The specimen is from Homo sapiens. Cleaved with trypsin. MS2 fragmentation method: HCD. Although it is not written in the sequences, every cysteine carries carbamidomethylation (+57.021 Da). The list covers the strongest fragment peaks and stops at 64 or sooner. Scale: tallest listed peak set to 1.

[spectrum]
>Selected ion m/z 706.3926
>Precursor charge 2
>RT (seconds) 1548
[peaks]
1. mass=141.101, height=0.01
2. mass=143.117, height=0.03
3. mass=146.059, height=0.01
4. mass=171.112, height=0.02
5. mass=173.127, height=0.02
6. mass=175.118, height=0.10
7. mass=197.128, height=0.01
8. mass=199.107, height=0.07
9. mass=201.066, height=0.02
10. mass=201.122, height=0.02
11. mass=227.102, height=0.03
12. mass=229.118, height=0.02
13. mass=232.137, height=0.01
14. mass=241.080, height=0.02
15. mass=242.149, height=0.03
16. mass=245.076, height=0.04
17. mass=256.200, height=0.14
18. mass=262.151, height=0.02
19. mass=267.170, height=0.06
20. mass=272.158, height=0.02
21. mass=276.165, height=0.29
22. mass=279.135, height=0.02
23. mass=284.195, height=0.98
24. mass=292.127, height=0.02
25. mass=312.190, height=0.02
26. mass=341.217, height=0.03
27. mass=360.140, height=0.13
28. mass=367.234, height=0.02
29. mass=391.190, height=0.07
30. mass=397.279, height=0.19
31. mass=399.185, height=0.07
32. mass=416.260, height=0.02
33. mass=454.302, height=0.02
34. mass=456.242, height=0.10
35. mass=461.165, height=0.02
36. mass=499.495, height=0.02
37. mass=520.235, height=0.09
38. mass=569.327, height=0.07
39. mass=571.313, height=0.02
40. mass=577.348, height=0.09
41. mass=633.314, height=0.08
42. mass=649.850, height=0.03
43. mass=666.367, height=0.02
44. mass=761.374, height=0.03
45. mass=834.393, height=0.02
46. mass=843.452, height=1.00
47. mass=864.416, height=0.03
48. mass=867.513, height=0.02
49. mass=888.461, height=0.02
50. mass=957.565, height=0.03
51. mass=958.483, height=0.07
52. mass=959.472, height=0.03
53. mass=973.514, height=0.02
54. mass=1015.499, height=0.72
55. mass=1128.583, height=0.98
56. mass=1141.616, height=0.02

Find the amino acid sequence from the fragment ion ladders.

For precursor m/z 706.3926 and charge 2+: neutral mass 1410.771 Da.

y series, C-terminal residue first, counted from water plus a proton (19.018):
y1 175.118: +156.100 = R
y2 276.165: +101.047 = T
y3 391.190: +115.025 = D
y4 520.235: +129.045 = E
y5 633.314: +113.079 = L/I
y7 843.452: +210.138 = a gap, perhaps L/I + P
y8 958.483: +115.031 = D
y9 1015.499: +57.016 = G
y10 1128.583: +113.084 = L/I
The last y ion falls 283.19 short of MH+, which corresponds to a gap of unknown composition

b ladder from the N-terminus, baseline proton = 1.007:
b(n) 284.195: +283.188 = a gap of unknown composition
b(n) 397.279: +113.084 = L/I
b(n) 454.302: +57.023 = G
b(n) 569.327: +115.025 = D

What the steps support is <283.188>LGD<210.138>LEDTR; they leave the rest open. L stands for leucine or isoleucine, which have the same mass.

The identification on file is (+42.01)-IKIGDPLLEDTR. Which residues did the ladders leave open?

The gap of 283.188 is (+42.01)-IK, calculated 283.190.
The gap of 210.138 is PL, calculated 210.137.
Its calculated mass is 1410.772 Da, and the precursor gives 1410.771.

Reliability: highly likely, 90%
Close rivals: IK(+42.01)IGDPLLEDTR (less likely, 5%)
Identified fragments, assuming the first:
m/z 843.45: y7
m/z 284.20: b2
m/z 1128.58: y10
m/z 1015.50: y9
m/z 276.17: y2
m/z 397.28: b3
m/z 256.20: a2
m/z 175.12: y1
m/z 520.24: y4
m/z 633.31: y5
m/z 569.33: b5
m/z 958.48: y8
m/z 391.19: y3
m/z 267.17: b2-17
m/z 245.08: int ED
m/z 143.12: int IG-28
m/z 171.11: int IG
m/z 454.30: b4